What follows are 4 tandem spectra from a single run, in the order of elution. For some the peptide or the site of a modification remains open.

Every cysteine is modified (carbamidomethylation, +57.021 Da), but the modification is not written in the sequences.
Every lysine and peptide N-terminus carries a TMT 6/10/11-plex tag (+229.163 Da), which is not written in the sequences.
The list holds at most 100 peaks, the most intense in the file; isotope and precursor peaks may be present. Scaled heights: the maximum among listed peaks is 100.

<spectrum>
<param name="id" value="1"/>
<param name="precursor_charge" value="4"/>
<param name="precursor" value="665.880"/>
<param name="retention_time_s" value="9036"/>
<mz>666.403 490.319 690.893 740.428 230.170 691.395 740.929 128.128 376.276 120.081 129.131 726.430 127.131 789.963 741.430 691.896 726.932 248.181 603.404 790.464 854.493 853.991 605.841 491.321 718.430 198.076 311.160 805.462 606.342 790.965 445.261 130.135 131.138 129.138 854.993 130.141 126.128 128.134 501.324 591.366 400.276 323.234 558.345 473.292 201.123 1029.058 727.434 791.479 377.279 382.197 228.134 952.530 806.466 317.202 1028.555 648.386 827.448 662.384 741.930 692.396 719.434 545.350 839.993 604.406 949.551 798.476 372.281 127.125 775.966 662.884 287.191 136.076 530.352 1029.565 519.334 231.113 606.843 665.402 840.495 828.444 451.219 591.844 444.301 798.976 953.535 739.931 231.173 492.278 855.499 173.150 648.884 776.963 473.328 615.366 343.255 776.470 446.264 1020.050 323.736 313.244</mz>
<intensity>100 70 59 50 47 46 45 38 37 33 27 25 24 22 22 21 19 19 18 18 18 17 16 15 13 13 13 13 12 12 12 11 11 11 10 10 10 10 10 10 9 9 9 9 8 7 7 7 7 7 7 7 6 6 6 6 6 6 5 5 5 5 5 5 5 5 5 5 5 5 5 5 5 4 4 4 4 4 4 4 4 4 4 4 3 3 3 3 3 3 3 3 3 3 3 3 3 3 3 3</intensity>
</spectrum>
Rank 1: SQIGPDRVQIGVVQFSDINK via the M+2 peak 99%
Marked peaks:
490.319  y2
690.893  b11 2+
740.428  b12 2+
230.170  tag ion
691.395  b11 2+ iso1
740.929  b12 2+ iso1
128.128  reporter ion
376.276  y1
120.081  imm F
129.131  reporter ion
127.131  reporter ion
789.963  b13 2+
741.430  b12 2+ iso2
691.896  b11 2+ iso2
603.404  y3
790.464  b13 2+ iso1
854.493  b14 2+ iso1
853.991  b14 2+
605.841  b9 2+
491.321  y2 iso1
718.430  y4
805.462  y5
606.342  b9 2+ iso1
790.965  b13 2+ iso2
445.261  b2
130.135  reporter ion
131.138  reporter ion
129.138  reporter ion
854.993  b14 2+ iso2
130.141  reporter ion
126.128  reporter ion
128.134  reporter ion
558.345  b3
473.292  y2-NH3
1029.058  b17 2+ iso1
377.279  y1 iso1
228.134  internal VQ
952.530  y6
806.466  y5 iso1
317.202  b1
1028.555  b17 2+
827.448  b6
662.384  b10 2+
741.930  b12 2+ iso3
692.396  b11 2+ iso3
719.434  y4 iso1
604.406  y3 iso1
127.125  reporter ion
662.884  b10 2+ iso1
530.352  a3
1029.565  b17 2+ iso2
606.843  b9 2+ iso2
828.444  b6 iso1
953.535  y6 iso1
231.173  tag ion iso1
492.278  b7 2+
855.499  b14 2+ iso3
615.366  b4
446.264  b2 iso1
1020.050  b17-NH3 2+

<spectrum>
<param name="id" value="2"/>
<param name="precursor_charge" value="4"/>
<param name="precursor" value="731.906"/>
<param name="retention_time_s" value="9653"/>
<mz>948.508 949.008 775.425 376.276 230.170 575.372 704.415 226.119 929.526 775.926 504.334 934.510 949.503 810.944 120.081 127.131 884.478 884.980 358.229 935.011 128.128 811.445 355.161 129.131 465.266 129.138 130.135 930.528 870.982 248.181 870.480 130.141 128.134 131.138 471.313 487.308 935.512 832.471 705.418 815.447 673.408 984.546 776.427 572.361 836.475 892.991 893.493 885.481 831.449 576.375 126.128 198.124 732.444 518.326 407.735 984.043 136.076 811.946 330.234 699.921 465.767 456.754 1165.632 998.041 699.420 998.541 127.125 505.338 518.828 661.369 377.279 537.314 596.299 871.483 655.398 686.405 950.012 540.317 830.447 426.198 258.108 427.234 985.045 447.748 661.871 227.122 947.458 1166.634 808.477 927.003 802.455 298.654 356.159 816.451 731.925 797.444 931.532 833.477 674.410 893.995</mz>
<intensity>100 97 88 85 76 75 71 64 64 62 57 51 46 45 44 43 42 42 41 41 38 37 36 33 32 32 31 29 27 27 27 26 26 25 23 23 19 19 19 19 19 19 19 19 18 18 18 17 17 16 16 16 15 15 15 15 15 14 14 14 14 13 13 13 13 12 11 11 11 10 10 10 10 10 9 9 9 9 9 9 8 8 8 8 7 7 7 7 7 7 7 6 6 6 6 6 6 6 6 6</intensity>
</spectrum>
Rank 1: QLTTYLTDRIDAFQVPQEAQK via the M+1 peak 99%
Marked peaks:
948.508  b14 2+
949.008  b14 2+ iso1
775.425  b11 2+
376.276  y1
230.170  tag ion
575.372  y3
704.415  y4
226.119  internal PQ
929.526  y6
775.926  b11 2+ iso1
504.334  y2
949.503  b14 2+ iso2
810.944  b12 2+
120.081  imm F
127.131  reporter ion
884.478  b13 2+
884.980  b13 2+ iso1
358.229  b1
128.128  reporter ion
811.445  b12 2+ iso1
355.161  internal PQE
129.131  reporter ion
465.266  y6 2+
129.138  reporter ion
130.135  reporter ion
930.528  y6 iso1
130.141  reporter ion
128.134  reporter ion
131.138  reporter ion
471.313  b2
487.308  y2-NH3
832.471  y5
705.418  y4 iso1
815.447  y5-NH3
673.408  b4
776.427  b11 2+ iso2
572.361  b3
836.475  b5
885.481  b13 2+ iso2
576.375  y3 iso1
126.128  reporter ion
198.124  internal PQ-CO
407.735  y5-H2O 2+
136.076  imm Y
811.946  b12 2+ iso2
330.234  a1
465.767  y6 2+ iso1
456.754  y6-NH3 2+
1165.632  b8
998.041  b15 2+
998.541  b15 2+ iso1
127.125  reporter ion
505.338  y2 iso1
661.369  b9 2+
377.279  y1 iso1
655.398  b4-H2O
686.405  y4-H2O
950.012  b14 2+ iso3
426.198  internal PQEA
258.108  internal QE
661.871  b9 2+ iso1
227.122  internal PQ iso1
1166.634  b8 iso1
808.477  a5
816.451  y5-NH3 iso1
931.532  y6 iso2
833.477  y5 iso1
674.410  b4 iso1

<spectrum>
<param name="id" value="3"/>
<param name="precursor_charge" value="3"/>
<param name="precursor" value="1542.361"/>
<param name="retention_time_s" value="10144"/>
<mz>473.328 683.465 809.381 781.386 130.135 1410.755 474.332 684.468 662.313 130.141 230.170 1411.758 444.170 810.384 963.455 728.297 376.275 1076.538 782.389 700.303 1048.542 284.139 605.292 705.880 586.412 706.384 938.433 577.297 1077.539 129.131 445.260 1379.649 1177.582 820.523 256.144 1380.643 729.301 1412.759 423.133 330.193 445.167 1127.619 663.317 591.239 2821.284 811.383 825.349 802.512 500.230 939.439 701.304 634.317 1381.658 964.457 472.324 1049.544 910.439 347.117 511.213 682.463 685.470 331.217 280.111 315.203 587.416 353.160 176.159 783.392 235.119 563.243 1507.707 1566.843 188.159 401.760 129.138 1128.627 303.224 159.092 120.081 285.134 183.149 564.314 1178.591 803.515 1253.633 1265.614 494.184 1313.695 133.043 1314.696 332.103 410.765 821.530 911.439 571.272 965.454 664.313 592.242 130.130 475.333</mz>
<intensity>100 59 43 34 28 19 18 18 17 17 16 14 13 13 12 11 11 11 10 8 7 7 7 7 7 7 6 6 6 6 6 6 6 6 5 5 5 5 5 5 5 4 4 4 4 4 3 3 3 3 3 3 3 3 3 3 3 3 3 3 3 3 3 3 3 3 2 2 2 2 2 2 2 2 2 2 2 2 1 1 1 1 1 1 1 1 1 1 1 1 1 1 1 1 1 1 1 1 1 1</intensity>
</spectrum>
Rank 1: TNCGFPGITSDQCFDNGCCFDSSVTGVPWCFHPLPK via the M+2 peak 55% or TNCGFPGITSDQCFDN[+0.9840]GCCFDSSVTGVPWCFHPLPK via the M+1 peak 45%
The 1 Da shift has two readings: isotope or deamidation.
Marked peaks under the best match:
473.328  y2
683.465  y4
809.381  b5
781.386  a5
130.135  reporter ion
1410.755  y9
474.332  y2 iso1
684.468  y4 iso1
662.313  b4
130.141  reporter ion
230.170  tag ion
1411.758  y9 iso1
444.170  internal PWC
810.384  b5 iso1
963.455  b7
728.297  internal PWCFH
376.275  y1
1076.538  b8
782.389  a5 iso1
1048.542  a8
284.139  internal PW
605.292  b3
705.880  y9 2+
586.412  y3
706.384  y9 2+ iso1
577.297  a3
1077.539  b8 iso1
129.131  reporter ion
445.260  b2
1379.649  b11
1177.582  b9
820.523  y5
256.144  internal PW-CO
1380.643  b11 iso1
729.301  internal PWCFH iso1
1412.759  y9 iso2
423.133  internal CFD
445.167  internal CFH
1127.619  y7
663.317  b4 iso1
591.239  internal PWCF
811.383  b5 iso2
825.349  internal PWCFHP
634.317  a4
1381.658  b11 iso2
964.457  b7 iso1
1049.544  a8 iso1
347.117  internal WC
685.470  y4 iso2
331.217  b1
587.416  y3 iso1
783.392  a5 iso2
235.119  internal HP
1507.707  b12
1566.843  y11
129.138  reporter ion
1128.627  y7 iso1
303.224  a1
159.092  imm W
120.081  imm F
285.134  internal FH
564.314  y7 2+
1178.591  b9 iso1
494.184  internal WCF
1313.695  y8
133.043  imm C(cam)
1314.696  y8 iso1
332.103  internal NCG
410.765  y5 2+
821.530  y5 iso1
571.272  internal PGITSD
965.454  b7 iso2
592.242  internal PWCF iso1
130.130  reporter ion
475.333  y2 iso2

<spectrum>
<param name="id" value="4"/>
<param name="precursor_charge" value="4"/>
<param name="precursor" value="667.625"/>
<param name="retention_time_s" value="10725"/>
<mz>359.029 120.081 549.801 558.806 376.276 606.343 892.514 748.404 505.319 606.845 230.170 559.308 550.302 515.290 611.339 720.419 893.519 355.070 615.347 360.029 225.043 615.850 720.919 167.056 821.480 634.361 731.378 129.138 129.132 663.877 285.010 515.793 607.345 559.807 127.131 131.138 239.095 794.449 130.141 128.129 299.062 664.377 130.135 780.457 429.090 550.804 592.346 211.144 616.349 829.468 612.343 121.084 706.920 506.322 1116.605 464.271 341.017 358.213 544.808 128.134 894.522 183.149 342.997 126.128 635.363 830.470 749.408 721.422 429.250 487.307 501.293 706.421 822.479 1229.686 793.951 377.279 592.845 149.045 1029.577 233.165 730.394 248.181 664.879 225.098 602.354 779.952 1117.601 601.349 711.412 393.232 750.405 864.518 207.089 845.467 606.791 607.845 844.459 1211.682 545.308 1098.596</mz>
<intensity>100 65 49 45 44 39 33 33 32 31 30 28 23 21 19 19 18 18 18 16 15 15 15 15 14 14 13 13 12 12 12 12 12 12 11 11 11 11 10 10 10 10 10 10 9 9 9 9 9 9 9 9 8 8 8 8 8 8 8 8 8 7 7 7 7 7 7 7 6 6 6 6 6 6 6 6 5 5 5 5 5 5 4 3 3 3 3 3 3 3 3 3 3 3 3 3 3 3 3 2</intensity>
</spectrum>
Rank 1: YAFPLAHSLPLFAFLNEEK via the M+2 peak 99%
Marked peaks:
120.081  imm F
549.801  b8-H2O 2+
558.806  b8 2+
376.276  y1
606.343  b9-H2O 2+
892.514  b6
748.404  y4
505.319  y2
606.845  b9-H2O 2+ iso1
230.170  tag ion
559.308  b8 2+ iso1
550.302  b8-H2O 2+ iso1
515.290  b7 2+
611.339  b3
720.419  b11 2+
893.519  b6 iso1
615.347  b9 2+
615.850  b9 2+ iso1
720.919  b11 2+ iso1
821.480  b5
634.361  y3
731.378  y4-NH3
129.138  reporter ion
129.132  reporter ion
663.877  b10 2+
515.793  b7 2+ iso1
607.345  b9-H2O 2+ iso2
559.807  b8 2+ iso2
127.131  reporter ion
131.138  reporter ion
794.449  b12 2+ iso1
130.141  reporter ion
128.129  reporter ion
664.377  b10 2+ iso1
130.135  reporter ion
550.804  b8-H2O 2+ iso2
211.144  internal PL
616.349  y3-H2O
829.468  b13 2+
612.343  b3 iso1
121.084  imm F iso1
506.322  y2 iso1
1116.605  b8
464.271  b2
358.213  internal FPL
128.134  reporter ion
894.522  b6 iso2
183.149  internal PL-CO
126.128  reporter ion
635.363  y3 iso1
749.408  y4 iso1
721.422  b11 2+ iso2
429.250  internal AFPL
487.307  y2-H2O
822.479  b5 iso1
1229.686  b9
793.951  b12 2+
377.279  y1 iso1
1029.577  b7
730.394  y4-H2O
664.879  b10 2+ iso2
225.098  internal HS
1117.601  b8 iso1
711.412  b11-H2O 2+
393.232  b1
750.405  y4 iso2
864.518  a6
207.089  internal HS-H2O
845.467  y5-NH3 iso1
607.845  b9-H2O 2+ iso3
844.459  y5-NH3
1211.682  b9-H2O
1098.596  b8-H2O

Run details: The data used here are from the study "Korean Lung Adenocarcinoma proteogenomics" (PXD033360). Sample from Homo sapiens. Sample details: material: lung tissue; clinical group: never-smoker lung adenocarcinoma without EGFR or ALK alteration; extract: tryptic peptides, high-pH reversed-phase fraction, global proteome; fraction: 4. Digestion of the proteins employed trypsin. Peptides were fragmented with HCD and the spectra were recorded on Q Exactive.